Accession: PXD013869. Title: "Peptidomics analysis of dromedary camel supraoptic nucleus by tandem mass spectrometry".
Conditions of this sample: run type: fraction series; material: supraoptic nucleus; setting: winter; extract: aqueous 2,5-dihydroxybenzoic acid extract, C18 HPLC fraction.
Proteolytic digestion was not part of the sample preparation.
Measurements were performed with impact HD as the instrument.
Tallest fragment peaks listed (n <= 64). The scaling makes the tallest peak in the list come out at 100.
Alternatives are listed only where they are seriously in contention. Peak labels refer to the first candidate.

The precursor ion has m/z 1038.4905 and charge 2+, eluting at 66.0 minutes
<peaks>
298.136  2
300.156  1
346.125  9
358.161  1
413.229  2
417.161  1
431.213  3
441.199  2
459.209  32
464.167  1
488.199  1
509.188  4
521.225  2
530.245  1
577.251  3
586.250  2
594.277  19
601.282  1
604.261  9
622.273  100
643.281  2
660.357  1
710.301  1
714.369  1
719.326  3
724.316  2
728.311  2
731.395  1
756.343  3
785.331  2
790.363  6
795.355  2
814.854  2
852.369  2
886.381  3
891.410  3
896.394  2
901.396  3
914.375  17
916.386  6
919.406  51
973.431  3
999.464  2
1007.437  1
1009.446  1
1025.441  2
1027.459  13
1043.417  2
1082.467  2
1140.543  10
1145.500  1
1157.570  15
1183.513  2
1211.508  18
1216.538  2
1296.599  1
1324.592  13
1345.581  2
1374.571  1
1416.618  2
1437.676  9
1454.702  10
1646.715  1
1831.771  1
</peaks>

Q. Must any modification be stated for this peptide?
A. Yes, specifically amidation on the C-terminus.

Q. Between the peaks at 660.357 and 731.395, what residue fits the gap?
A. The residue mass of alanine (A) is 71.037, which matches the gap of 71.038.

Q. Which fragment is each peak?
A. y6 = 660.357; y7 = 731.395; y11 = 1157.570; y14 = 1454.702; b3 = 346.125; b4 = 459.209; b5 = 622.273; b6 = 719.326; b7 = 790.363; b8 = 919.406; b10 = 1145.500; b11 = 1216.538; b12 = 1345.581; b13 = 1416.618; b15 = 1646.715; b4-H2O = 441.199; b5-H2O = 604.261; b8-H2O = 901.396; a4 = 431.213; a5 = 594.277; a8 = 891.410; int(GEI) = 300.156; int(DEL) = 358.161; int(TEGE) = 417.161; int(DELY) = 521.225

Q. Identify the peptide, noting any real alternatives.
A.
* TDELYPAEPEAEATEGEIL-[-0.9840] 99%

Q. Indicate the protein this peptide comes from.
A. Proenkephalin-A (Cadr_000027414, A0A5N4CBV3), residues 114 to 132.

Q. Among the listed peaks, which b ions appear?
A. b3, b4, b5, b6, b7, b8, b10, b11, b12, b13 and b15.

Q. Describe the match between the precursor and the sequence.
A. From the calculated m/z, 1038.4864, an error of +3.9 ppm follows.

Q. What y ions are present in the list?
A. y6, y7, y11 and y14.